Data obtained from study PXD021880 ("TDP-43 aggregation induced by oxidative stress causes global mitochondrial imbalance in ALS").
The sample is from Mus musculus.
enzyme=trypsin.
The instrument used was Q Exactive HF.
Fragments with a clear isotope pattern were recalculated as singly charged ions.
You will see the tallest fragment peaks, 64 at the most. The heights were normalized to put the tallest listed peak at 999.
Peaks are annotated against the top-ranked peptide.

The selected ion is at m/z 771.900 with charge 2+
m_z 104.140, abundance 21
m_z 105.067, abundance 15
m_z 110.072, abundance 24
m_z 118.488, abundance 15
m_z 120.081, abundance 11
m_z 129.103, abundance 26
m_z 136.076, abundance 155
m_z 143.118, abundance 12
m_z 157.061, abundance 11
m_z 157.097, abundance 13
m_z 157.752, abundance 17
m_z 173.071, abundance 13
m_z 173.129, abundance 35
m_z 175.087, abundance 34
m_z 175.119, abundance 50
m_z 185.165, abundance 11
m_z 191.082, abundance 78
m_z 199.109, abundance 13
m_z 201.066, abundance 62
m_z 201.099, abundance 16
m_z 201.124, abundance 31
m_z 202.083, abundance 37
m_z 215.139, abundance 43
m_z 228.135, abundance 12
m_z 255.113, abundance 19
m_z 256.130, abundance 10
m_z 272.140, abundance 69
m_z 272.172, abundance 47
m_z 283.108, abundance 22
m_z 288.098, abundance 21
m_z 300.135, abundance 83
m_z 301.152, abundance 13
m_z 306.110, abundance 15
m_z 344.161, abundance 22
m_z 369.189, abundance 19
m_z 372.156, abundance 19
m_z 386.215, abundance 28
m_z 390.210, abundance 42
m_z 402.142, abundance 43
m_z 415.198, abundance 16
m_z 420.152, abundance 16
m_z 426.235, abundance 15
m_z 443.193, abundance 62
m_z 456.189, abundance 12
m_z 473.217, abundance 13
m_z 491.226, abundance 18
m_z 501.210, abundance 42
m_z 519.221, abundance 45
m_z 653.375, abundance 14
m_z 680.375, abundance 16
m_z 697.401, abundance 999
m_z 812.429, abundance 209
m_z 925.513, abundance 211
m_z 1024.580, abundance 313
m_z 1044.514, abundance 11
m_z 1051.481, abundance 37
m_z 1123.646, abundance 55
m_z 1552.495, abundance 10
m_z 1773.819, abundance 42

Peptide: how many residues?
14 residues long.

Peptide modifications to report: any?
The answer is yes: dioxidation on W4.

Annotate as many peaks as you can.
697.401 is y6, 1024.580 is y9, 925.513 is y8, 812.429 is y7, 1123.646 is y10, 175.119 is y1, 272.172 is y2, 519.221 is b5, 402.142 is b4-H2O, 215.139 is int(TI), 501.210 is b5-H2O, 202.083 is b3, 386.215 is y3, 288.098 is int(SW(+31.99)-H2O), 369.189 is y3-NH3, 491.226 is a5, 420.152 is b4, 680.375 is y6-NH3, 426.235 is int(PTIN), 306.110 is int(SW(+31.99)), 199.109 is int(PT), 228.135 is int(IN)

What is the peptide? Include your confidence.
GGSW(+31.99)VVIDPTINPR - 90%